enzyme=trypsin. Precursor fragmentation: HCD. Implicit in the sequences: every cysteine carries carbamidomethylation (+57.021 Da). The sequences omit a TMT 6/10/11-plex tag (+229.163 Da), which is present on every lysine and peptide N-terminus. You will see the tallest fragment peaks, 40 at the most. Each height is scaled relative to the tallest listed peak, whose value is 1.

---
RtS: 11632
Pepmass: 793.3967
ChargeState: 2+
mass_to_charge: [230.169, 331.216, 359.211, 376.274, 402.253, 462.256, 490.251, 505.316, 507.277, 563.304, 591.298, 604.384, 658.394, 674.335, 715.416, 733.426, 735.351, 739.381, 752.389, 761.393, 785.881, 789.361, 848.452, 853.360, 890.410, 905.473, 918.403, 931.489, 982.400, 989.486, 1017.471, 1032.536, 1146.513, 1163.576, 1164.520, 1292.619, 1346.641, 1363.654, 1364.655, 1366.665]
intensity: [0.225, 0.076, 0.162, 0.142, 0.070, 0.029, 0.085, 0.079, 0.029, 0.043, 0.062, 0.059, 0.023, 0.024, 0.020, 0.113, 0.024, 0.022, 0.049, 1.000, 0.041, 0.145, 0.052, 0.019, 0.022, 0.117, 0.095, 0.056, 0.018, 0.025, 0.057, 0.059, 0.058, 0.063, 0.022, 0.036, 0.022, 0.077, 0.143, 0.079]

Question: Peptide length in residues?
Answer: The peptide has 9 residues.

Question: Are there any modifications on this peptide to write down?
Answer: The answer is yes: oxidation on M4.

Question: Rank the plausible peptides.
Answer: EMTM(ox)DEVEK (high)

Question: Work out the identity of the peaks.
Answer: 230.169 is intact tag; 331.216 is a(1); 359.211 is b(1); 376.274 is y(1); 462.256 is a(2); 490.251 is b(2); 505.316 is y(2); 563.304 is a(3); 591.298 is b(3); 604.384 is y(3); 674.335 is b(4)-CH4SO; 715.416 is y(4)-H2O; 733.426 is y(4); 761.393 is precursor-CH4SO^2; 789.361 is b(5)-CH4SO; 848.452 is y(5); 853.360 is b(5); 918.403 is b(6)-CH4SO; 931.489 is y(6)-CH4SO; 982.400 is b(6); 1017.471 is b(7)-CH4SO; 1032.536 is y(7)-CH4SO; 1146.513 is b(8)-CH4SO; 1163.576 is y(8)-CH4SO

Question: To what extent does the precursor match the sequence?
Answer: A theoretical m/z of 793.3963 puts the error at +0.5 ppm.

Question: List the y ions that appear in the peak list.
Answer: y1, y2, y3, y4 and y5.

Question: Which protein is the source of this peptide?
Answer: Tektin (CHLREDRAFT_24358, A8J8F6), residues 146 to 154.